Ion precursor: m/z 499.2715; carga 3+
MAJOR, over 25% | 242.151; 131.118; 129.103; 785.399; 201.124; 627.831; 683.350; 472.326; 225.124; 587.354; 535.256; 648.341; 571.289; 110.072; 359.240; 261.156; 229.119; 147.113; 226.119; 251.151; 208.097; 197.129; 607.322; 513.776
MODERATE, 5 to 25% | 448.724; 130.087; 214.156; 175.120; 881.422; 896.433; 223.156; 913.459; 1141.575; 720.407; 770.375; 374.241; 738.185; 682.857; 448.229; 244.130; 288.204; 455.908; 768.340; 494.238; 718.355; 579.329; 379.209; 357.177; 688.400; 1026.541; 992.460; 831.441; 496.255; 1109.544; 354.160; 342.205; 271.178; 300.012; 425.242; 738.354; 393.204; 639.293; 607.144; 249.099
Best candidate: LQIDIQHLC(cam)LN(deam)K
How sure: 99%
Alternatives: n/a
PTMs: carbamidomethylation on C9 and deamidation on N11; Formula: C65H110N18O20S; Calculated mass: 1494.7864 Da; Precursor mass error: +4.2 ppm; Explained intensity: 60%; Bond coverage: 8 of 11; Neutral mass: 1494.793 Da
Fragment matches: 110.072 imm(H), 129.103 y1-H2O, 130.087 y1-NH3, 147.113 y1, 201.124 internal ID-CO, 214.156 a2, 223.156 internal HL-CO, 225.124 b2-NH3, 229.119 internal ID, 242.151 b2, 244.130 y2-H2O, 251.151 internal HL, 342.205 internal IDI, 357.177 internal QID, 379.209 internal IQH, 393.204 y6++, 448.724 y7-NH3++, 494.238 internal DIQH, 513.776 y8++, 535.256 y4, 571.289 y9++, 627.831 y10++, 648.341 y5, 682.857 y11-H2O++, 683.350 y11-NH3++, 785.399 y6, 831.441 b7-NH3, 896.433 y7-NH3, 913.459 y7, 1026.541 y8, 1141.575 y9

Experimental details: Derived from Homo sapiens. Protease for the digest: trypsin. Dissociation method: HCD.